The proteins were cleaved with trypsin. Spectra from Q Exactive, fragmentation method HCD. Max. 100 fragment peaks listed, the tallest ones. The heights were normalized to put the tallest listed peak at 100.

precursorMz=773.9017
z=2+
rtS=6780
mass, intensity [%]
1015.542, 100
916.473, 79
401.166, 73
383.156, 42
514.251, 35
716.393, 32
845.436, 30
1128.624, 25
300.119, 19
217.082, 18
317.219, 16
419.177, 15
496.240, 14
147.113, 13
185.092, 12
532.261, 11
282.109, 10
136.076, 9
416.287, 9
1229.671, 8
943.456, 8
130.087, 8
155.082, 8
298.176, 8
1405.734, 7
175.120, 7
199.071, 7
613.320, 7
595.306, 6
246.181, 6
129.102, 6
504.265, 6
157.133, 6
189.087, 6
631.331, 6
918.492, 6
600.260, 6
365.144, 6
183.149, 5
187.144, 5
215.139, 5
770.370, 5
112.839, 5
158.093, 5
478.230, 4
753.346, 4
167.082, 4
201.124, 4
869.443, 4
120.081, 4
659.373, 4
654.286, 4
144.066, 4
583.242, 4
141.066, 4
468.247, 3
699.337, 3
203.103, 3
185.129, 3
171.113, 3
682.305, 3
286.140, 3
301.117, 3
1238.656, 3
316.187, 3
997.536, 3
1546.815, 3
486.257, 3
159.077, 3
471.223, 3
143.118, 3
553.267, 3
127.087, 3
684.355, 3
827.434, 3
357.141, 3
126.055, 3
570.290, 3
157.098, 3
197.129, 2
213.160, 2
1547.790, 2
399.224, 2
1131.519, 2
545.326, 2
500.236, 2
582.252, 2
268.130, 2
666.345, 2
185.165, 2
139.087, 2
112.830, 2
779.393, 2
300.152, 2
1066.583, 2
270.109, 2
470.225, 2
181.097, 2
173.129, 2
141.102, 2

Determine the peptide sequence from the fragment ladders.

For the precursor at m/z 773.9017 in charge state 2+, the neutral mass is 1545.789 Da.

Series: y; read from: C-terminus; start: water plus a proton (19.018):
y1 147.113: +128.095 = K
y2 246.181: +99.068 = V
y3 317.219: +71.038 = A
y4 416.287: +99.068 = V
y5 545.326: +129.039 = E
y6 659.373: +114.047 = N
y7 716.393: +57.020 = G
y8 845.436: +129.043 = E
y9 916.473: +71.037 = A
y10 1015.542: +99.069 = V
y11 1128.624: +113.082 = L/I
y12 1229.671: +101.047 = T
Difference between MH+ and the last y ion: 317.13 = a gap that could be M + W

The b-ion series, read from the N-terminus, with a start of 1.007 (one proton):
b2 217.082: +216.075 = a gap that could be C + L/I, or D + T, or E + S
b4 419.177: +202.095 = a gap that could be A + M, or C + V, or T + T
b5 532.261: +113.084 = L/I
b6 631.331: +99.070 = V
b 1131.519: +500.188 = residues left unassigned

b 217.082 plus y 1229.671 differs from the neutral mass plus two protons by 101.05 = T

That gives [216.075]TTLVAEGNEVAVK; these steps do not settle the rest. L stands for leucine or isoleucine, which have the same mass.

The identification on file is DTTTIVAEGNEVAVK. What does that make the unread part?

Gap 216.075 -> DT (216.075)
Total: 1545.789 Da calculated, 1545.789 Da from the precursor.

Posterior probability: 99%
Peak labels: 129.102 (y1-H2O+); 130.087 (y1-NH3+); 143.118 (internal-VA-CO); 147.113 (y1+); 171.113 (internal-VA); 185.092 (internal-TT-H2O); 185.165 (internal-IV-CO); 187.144 (internal-TI-CO); 189.087 (a2+); 197.129 (internal-TI-H2O); 199.071 (b2-H2O+); 203.103 (internal-TT); 213.160 (internal-IV); 215.139 (internal-TI); 217.082 (b2+); 246.181 (y2+); 298.176 (internal-TTI-H2O); 300.119 (b3-H2O+); 300.152 (internal-VAE); 301.117 (internal-EGN); 316.187 (internal-TTI); 317.219 (y3+); 399.224 (internal-EVAV); 401.166 (b4-H2O+); 416.287 (y4+); 419.177 (b4+); 504.265 (a5+); 514.251 (b5-H2O+); 532.261 (b5+); 545.326 (y5+); 613.320 (b6-H2O+); 631.331 (b6+); 659.373 (y6+); 684.355 (b7-H2O+); 716.393 (y7+); 845.436 (y8+); 916.473 (y9+); 997.536 (y10-H2O+); 1015.542 (y10+); 1128.624 (y11+); 1131.519 (b11+); 1229.671 (y12+); 1546.815 (precursor+)